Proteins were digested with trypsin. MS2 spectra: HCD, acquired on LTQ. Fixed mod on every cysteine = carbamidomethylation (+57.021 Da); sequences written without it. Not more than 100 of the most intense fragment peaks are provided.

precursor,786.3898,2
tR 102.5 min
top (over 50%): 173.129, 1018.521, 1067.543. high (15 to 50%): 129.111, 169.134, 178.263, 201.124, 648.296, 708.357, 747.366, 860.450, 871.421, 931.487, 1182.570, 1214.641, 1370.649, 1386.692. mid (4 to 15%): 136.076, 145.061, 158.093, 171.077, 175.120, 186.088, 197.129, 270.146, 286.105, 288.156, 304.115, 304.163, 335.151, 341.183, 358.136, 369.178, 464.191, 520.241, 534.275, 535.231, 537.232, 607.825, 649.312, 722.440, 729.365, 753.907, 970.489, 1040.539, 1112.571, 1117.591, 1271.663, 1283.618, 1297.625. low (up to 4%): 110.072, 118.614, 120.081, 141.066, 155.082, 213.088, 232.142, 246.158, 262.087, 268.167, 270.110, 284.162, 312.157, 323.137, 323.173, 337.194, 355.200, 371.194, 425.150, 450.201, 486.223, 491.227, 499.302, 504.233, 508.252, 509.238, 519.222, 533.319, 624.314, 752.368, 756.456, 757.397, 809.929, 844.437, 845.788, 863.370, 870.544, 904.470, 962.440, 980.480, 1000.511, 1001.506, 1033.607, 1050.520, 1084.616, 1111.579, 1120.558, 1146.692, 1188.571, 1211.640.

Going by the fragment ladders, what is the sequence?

The uncharged mass of the precursor at m/z 786.3898 (2+) is 1570.765 Da.

The y series goes from the C-terminus, and its starting value is water plus a proton (19.018):
y1 175.120: +156.102 = R
y2 304.163: +129.043 = E
y4 520.241: +216.078 = possibly D + T, or E + S
y5 648.296: +128.055 = Q
y6 747.366: +99.070 = V
y7 860.450: +113.084 = L/I
y8 931.487: +71.037 = A
y9 1018.521: +87.034 = S
y10 1117.591: +99.070 = V
y11 1214.641: +97.050 = P
y12 1271.663: +57.022 = G
y13 1386.692: +115.029 = possibly D
From the last y ion to the intact peptide (MH+): 185.08 = possibly A + N, or G + Q

Reading from the N-terminal end, the b series starts at a proton (1.007):
b2 186.088: +185.081 = possibly A + N, or G + Q
b4 358.136: +172.048 = possibly D + G

Partial sequence: <gap 185.081><gap 115.029>GPVSALVQ<gap 216.078>ER. I and L are not distinguished.

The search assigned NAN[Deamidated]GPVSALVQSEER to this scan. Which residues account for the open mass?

NA weighs 185.080, for the gap of 185.081.
N[Deamidated] weighs 115.027, for the gap of 115.029.
SE weighs 216.075, for the gap of 216.078.
Peptide mass: 1570.759 Da (calculated).

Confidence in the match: almost certain, 99%
Matched peaks: y1 175.120, y2 304.163, y4 520.241, y5 648.296, y6 747.366, y7 860.450, y8 931.487, y9 1018.521, y10 1117.591, y11 1214.641, y11²⁺ 607.825, y12 1271.663, y13 1386.692, y14²⁺ 729.365, b2 186.088, b4 358.136, y9-H2O 1000.511, b6-NH3 537.232, a2 158.093, N[Deamidated]GP internal 270.110, PVS internal 284.162, GPVS internal 341.183, PVSA internal 355.200, N[Deamidated]GPV internal 369.178, y9-H2O M+1 1001.506